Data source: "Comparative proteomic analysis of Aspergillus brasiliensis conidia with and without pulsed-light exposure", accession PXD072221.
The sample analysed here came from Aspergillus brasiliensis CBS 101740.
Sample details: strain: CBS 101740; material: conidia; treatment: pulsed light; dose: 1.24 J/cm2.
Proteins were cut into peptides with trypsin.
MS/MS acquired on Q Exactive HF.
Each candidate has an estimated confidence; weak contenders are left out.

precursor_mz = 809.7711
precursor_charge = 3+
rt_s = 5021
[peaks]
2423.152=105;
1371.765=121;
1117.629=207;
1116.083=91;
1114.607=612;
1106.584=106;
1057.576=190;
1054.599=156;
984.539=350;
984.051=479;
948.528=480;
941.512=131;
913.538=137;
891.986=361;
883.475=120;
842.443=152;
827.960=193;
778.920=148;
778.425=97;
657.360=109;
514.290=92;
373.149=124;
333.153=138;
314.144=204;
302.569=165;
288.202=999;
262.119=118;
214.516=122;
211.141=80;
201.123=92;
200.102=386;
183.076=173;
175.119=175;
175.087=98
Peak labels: {"175.119": "y1 +R", "288.202": "y2 +L", "657.360": "y11++", "778.425": "y13++ +LE", "827.960": "y14++ +V", "891.986": "y15++ +Q", "948.528": "y16++ +L", "984.051": "y17++ +A", "1057.576": "y18++ +F", "200.102": "b2 +AQ", "314.144": "b3 +N", "183.076": "b2-NH3", "883.475": "b16-H2O++", "262.119": "int NF", "333.153": "int NFA", "778.920": "y13++ iso1"}
Proposed sequence: AQNFALQVLEGLEVDRLQDLR, firm
Modified residues: none
Elemental formula: C106H175N31O34
Mass error: -0.1 ppm
Matched intensity: 60%
Bond coverage: 10 of 20
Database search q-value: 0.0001
Taxon: Aspergillus brasiliensis
Residues the ladder does not order: A1-Q2, L9-E10, G11-D19